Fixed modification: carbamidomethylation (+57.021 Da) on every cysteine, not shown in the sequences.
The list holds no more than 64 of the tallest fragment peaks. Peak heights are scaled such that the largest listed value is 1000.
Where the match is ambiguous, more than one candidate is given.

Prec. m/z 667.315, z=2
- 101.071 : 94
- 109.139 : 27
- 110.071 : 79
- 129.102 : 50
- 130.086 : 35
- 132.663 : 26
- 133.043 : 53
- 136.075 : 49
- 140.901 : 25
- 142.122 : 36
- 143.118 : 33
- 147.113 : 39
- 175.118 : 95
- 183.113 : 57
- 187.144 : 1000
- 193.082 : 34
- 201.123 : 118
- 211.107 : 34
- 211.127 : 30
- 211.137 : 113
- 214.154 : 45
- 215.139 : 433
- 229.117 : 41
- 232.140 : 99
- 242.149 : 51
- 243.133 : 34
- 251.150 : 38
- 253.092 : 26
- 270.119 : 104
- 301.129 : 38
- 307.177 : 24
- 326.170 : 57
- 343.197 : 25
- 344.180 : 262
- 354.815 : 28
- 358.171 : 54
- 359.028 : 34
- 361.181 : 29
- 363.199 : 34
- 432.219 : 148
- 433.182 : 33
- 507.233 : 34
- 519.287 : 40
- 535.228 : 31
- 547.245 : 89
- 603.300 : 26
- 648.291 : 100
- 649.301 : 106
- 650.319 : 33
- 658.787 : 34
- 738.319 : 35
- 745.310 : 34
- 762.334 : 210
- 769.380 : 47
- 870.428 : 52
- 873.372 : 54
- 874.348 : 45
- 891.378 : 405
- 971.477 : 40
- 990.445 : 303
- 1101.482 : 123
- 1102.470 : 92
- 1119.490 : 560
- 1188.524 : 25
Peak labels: 175.12 = y1; 232.14 = y2; 361.18 = y3; 432.22 = y4; 547.25 = y5; 648.29 = y6; 762.33 = y7; 891.38 = y8; 990.45 = y9; 1119.49 = y10; 215.14 = b2; 344.18 = b3; 745.31 = y7-NH3; 873.37 = y8-H2O; 874.35 = y8-NH3; 1101.48 = y10-H2O; 326.17 = b3-H2O; 187.14 = a2; 201.12 = int. EV-CO; 211.11 = int. EV-H2O; 229.12 = int. EV; 243.13 = int. IE
Matches:
#1 TIEVENTDAEGR, probability 99%
Chemical formula: C53H88N16O24 | Cleavages seen: 10 of 11 | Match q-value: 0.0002 | From protein: Cytosol aminopeptidase (LOC116296827, A0A6P8I6X4) | Position in protein: 372-383 | Precursor neutral mass: 1332.615 Da

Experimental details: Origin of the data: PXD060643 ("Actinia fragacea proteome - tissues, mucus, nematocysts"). Sampled organism(s): Actinia fragacea. Conditions of this sample: material: nematocysts; extract: SDT buffer protein extract, trypsin digest. Proteins were proteolysed with trypsin. MS instrument: Q Exactive HF.